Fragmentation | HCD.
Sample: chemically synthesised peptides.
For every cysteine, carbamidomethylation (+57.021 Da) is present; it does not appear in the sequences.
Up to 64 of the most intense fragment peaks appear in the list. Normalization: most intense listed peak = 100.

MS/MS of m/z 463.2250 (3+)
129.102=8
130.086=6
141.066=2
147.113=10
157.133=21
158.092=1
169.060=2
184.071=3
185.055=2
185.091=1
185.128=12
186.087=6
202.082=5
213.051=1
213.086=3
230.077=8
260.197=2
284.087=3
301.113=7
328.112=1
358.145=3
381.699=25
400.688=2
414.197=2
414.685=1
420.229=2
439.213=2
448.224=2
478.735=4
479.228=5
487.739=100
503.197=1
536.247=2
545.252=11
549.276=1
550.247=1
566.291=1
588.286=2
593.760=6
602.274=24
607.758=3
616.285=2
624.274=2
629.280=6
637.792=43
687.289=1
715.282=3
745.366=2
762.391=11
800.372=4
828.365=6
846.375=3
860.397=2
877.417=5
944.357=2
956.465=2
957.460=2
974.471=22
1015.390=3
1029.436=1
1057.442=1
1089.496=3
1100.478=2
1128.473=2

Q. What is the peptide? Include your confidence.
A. IANDPDGRECIK
Certainty: near certain, 99%

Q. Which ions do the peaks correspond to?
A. {"y(1)-H2O": 129.102, "y(1)-NH3": 130.086, "y(1)": 147.113, "a(2)": 157.133, "int. AN-CO": 158.092, "int. DP-CO": 185.091, "b(2)": 185.128, "int. AN": 186.087, "int. ND-CO": 202.082, "int. DP": 213.086, "int. ND": 230.077, "y(2)": 260.197, "int. AND": 301.113, "int. DPD": 328.112, "y(6) 2+": 381.699, "b(4)": 414.197, "y(3)": 420.229, "y(7) 2+": 439.213, "y(8)-H2O 2+": 478.735, "y(8)-NH3 2+": 479.228, "y(8) 2+": 487.739, "y(9)-H2O 2+": 536.247, "y(9) 2+": 545.252, "y(10)-NH3 2+": 593.760, "y(10) 2+": 602.274, "y(11)-NH3 2+": 629.280, "y(11) 2+": 637.792, "int. PDGREC": 715.282, "y(6)-NH3": 745.366, "y(6)": 762.391, "y(7)-NH3": 860.397, "y(7)": 877.417, "y(8)-H2O": 956.465, "y(8)-H2O M+1": 957.460, "y(8)": 974.471, "y(9)": 1089.496, "a(10)": 1100.478, "b(10)": 1128.473}

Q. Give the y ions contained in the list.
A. y1, y2, y3, y6, y7, y8, y9, y10 and y11.

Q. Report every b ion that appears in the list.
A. b2, b4 and b10.

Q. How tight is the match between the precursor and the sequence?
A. theoretical_mz=463.2260; error=-2.2 ppm.